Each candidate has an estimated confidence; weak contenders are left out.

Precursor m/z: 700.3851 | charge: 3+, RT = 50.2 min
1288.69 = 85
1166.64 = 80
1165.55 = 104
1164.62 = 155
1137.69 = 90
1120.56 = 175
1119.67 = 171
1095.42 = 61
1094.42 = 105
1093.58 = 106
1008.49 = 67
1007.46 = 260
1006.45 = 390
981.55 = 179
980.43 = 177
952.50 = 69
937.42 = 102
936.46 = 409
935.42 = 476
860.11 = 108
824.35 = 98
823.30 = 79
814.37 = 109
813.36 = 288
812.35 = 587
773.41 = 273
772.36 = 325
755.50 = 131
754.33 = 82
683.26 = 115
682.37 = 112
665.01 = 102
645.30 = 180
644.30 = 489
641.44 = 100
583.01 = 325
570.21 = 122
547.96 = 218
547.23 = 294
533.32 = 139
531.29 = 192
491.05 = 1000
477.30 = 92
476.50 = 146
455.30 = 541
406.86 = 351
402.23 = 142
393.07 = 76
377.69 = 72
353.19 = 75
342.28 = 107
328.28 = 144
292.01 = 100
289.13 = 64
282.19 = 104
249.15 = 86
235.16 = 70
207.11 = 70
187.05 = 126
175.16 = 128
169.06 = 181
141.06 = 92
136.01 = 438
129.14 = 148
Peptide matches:
1. IYRHLEPALAYQLELNR [0.99]
Modified residues: none; Formula: C96H151N27O26; Calculated monoisotopic mass: 2098.1324 Da; Error: +0.5 ppm; Intensity explained: 65%; Bonds covered: 13 of 16; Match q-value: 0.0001; From protein: acetyl-CoA carboxylase (LOC108715603, A0A1L8HZX3); Residues: 1456-1472; Species: Xenopus laevis
Labelled peaks:
1288.69 = 85 = unassigned
1166.64 = 80 = unassigned
1165.55 = 104 = b10 M+1
1164.62 = 155 = b10
1137.69 = 90 = unassigned
1120.56 = 175 = unassigned
1119.67 = 171 = y9
1095.42 = 61 = unassigned
1094.42 = 105 = unassigned
1093.58 = 106 = b9
1008.49 = 67 = unassigned
1007.46 = 260 = y8 M+1
1006.45 = 390 = y8
981.55 = 179 = unassigned
980.43 = 177 = b8
952.50 = 69 = a8
937.42 = 102 = unassigned
936.46 = 409 = unassigned
935.42 = 476 = y7
860.11 = 108 = unassigned
824.35 = 98 = unassigned
823.30 = 79 = unassigned
814.37 = 109 = unassigned
813.36 = 288 = b6 M+1
812.35 = 587 = b6
773.41 = 273 = unassigned
772.36 = 325 = y6
755.50 = 131 = unassigned
754.33 = 82 = y6-H2O
683.26 = 115 = b5
682.37 = 112 = unassigned
665.01 = 102 = unassigned
645.30 = 180 = y5 M+1
644.30 = 489 = y5
641.44 = 100 = unassigned
583.01 = 325 = b10^2
570.21 = 122 = b4
547.96 = 218 = unassigned
547.23 = 294 = b9^2
533.32 = 139 = unassigned
531.29 = 192 = y4
491.05 = 1000 = b8^2
477.30 = 92 = unassigned
476.50 = 146 = unassigned
455.30 = 541 = b7^2
406.86 = 351 = b6^2
402.23 = 142 = y3
393.07 = 76 = unassigned
377.69 = 72 = y6-H2O^2
353.19 = 75 = unassigned
342.28 = 107 = b5^2
328.28 = 144 = unassigned
292.01 = 100 = unassigned
289.13 = 64 = y2
282.19 = 104 = unassigned
249.15 = 86 = a2
235.16 = 70 = unassigned
207.11 = 70 = unassigned
187.05 = 126 = unassigned
175.16 = 128 = y1
169.06 = 181 = unassigned
141.06 = 92 = unassigned
136.01 = 438 = immonium Y
129.14 = 148 = unassigned

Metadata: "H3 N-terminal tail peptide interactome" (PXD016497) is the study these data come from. In terms of species, the sample is from Xenopus laevis. The study asks why the histone variant H3.3, and in particular its serine 31, is required for Xenopus gastrulation. Biotinylated H3.3 N-terminal tail peptides (wild type, S31A, phospho-mimic S31D) were used as baits in pull-downs from interphase or mitotic Xenopus egg extracts to identify proteins attracted or repelled by the S31 change. Recorded for this sample: material: egg extract; extract: biotinylated H3.3 N-terminal tail peptide pull-down, streptavidin beads. For digestion, trypsin was used. Mass spectrometer: Orbitrap Fusion. Fragmentation method: HCD. Expect fragment mass errors of up to 0.5 m/z.